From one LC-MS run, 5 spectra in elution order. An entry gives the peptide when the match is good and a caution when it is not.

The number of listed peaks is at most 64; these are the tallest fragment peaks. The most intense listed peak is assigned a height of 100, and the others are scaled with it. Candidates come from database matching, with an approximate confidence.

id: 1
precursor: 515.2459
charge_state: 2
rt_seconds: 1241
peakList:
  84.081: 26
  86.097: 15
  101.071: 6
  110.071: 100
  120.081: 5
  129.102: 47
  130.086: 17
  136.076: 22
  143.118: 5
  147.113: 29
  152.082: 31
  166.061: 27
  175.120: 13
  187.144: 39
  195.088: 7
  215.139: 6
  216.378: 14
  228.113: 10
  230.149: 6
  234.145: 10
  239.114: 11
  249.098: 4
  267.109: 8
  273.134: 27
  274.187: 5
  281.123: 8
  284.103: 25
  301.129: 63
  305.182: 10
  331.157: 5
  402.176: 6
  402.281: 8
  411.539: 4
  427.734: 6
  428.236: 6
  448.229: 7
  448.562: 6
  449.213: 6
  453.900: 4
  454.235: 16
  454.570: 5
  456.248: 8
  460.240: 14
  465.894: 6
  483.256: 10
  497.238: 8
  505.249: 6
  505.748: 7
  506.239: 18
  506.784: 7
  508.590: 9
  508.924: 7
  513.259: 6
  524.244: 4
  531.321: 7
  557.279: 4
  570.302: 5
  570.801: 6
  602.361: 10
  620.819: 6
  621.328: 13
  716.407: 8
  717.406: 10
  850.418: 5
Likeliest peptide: not identified
Measured neutral mass: 1028.477 Da

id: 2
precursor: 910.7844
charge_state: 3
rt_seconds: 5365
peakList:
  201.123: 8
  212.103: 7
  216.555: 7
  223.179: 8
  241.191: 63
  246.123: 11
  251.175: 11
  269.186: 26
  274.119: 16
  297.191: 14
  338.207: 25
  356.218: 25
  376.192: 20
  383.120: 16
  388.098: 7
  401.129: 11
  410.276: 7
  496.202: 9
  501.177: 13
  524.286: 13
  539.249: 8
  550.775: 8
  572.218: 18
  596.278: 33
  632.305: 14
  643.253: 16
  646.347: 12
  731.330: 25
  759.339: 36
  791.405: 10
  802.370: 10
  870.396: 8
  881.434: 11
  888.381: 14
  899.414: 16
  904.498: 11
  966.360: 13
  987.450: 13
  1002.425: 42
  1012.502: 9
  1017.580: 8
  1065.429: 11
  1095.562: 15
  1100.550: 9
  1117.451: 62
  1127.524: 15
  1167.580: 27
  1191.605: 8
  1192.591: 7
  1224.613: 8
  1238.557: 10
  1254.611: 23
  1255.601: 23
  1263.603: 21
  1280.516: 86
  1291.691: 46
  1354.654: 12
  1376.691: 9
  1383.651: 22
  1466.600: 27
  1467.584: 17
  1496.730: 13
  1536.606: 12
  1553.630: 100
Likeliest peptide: APTLEAM[Oxidation]RDVYIVQDLMETDLYK 90%
PTMs: oxidation on M7
Explained intensity: 12%
Bonds covered: 7 of 22
Measured neutral mass: 2729.331 Da
Peak labels:
  550.78 b10++
  632.31 b11++
  899.41 y7
  1012.50 y8
  1100.55 b10
  1127.52 y9
  1238.56 y10-NH3
  1255.60 y10
  1263.60 b11
  1354.65 y11
  1376.69 b12

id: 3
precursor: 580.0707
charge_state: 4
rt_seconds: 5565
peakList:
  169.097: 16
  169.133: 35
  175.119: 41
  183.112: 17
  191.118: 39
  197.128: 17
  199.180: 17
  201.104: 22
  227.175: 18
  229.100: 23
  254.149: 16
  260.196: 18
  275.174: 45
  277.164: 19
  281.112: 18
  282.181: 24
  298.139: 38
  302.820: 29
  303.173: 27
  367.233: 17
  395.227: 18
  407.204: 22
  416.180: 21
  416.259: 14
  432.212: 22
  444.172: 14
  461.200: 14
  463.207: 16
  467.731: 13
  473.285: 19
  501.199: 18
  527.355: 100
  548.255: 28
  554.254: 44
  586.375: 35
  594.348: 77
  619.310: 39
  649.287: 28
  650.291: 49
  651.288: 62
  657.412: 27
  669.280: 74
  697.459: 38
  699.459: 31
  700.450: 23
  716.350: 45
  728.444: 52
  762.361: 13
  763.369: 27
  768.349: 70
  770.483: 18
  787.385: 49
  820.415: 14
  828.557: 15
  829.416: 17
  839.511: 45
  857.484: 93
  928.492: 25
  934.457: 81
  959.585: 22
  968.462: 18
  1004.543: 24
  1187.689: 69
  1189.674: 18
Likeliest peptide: FAGLHFFNPVPMMKLVEVIK 90%
PTMs: none
Explained intensity: 19%
Bonds covered: 7 of 19
Measured neutral mass: 2316.254 Da
Peak labels:
  191.12 a2
  201.10 b2-H2O
  260.20 y2
  467.73 b8++
  594.35 y10++
  700.45 y6
  820.42 b7
  828.56 y7
  934.46 b8
  959.59 y8
  1187.69 y10

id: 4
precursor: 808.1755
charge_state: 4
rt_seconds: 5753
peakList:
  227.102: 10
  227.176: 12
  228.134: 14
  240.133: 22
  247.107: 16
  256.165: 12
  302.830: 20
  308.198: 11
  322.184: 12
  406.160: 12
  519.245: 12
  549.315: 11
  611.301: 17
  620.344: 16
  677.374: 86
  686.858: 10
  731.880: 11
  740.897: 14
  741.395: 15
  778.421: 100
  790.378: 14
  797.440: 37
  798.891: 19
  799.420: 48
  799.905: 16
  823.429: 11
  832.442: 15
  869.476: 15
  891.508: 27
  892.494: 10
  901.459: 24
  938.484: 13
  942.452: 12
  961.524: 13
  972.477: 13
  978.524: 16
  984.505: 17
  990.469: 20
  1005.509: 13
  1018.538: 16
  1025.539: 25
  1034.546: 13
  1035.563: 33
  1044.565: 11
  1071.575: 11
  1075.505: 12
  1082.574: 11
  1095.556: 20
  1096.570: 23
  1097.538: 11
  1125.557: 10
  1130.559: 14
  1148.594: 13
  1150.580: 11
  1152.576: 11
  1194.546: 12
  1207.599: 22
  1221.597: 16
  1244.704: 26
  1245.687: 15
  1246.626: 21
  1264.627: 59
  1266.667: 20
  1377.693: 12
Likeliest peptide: LAAAYNLLQHGITNLC[Carbamidomethyl]VIGGDGSLTGANIFR 99%
PTMs: carbamidomethylation on C16
Explained intensity: 46%
Bonds covered: 15 of 30
Measured neutral mass: 3228.673 Da
Peak labels:
  227.18 internal LL
  228.13 internal NL
  256.17 b3
  322.18 y2
  549.32 y4
  620.34 y5
  677.37 y6
  731.88 b14-H2O++
  740.90 b14++
  741.40 b14++ isotope
  778.42 y7
  797.44 b15++
  891.51 y8
  961.52 y9-NH3
  978.52 y9
  1018.54 y10-NH3
  1035.56 y10
  1150.58 y11
  1207.60 y12
  1246.63 y13-H2O
  1264.63 y13
  1377.69 y14

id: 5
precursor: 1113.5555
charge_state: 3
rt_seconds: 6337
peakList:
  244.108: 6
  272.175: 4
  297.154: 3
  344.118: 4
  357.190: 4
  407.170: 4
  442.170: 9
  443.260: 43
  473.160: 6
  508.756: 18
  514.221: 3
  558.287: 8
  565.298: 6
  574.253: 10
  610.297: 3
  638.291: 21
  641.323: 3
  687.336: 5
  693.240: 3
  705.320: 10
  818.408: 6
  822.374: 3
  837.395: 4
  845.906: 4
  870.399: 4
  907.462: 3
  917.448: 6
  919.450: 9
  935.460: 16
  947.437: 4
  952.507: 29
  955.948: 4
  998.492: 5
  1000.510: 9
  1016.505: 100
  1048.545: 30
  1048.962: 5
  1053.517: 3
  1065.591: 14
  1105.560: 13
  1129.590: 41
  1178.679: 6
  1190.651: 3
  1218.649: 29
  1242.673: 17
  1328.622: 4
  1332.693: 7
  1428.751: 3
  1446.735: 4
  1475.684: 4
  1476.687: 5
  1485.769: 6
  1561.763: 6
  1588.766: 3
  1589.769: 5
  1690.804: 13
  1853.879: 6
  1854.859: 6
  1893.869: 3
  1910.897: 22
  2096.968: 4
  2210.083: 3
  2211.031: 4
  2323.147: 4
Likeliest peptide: no peptide assigned
Measured neutral mass: 3337.645 Da

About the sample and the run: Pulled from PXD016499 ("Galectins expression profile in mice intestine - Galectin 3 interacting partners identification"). Species: Mus musculus. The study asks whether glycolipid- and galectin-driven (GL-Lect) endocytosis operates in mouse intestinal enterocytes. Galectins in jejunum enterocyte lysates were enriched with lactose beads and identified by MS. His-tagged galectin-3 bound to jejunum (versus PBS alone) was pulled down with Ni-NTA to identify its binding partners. Experimental condition: strain: C57BL/6; material: jejunum enterocytes. Enzymatic digestion was performed using trypsin. The fragmentation method was HCD.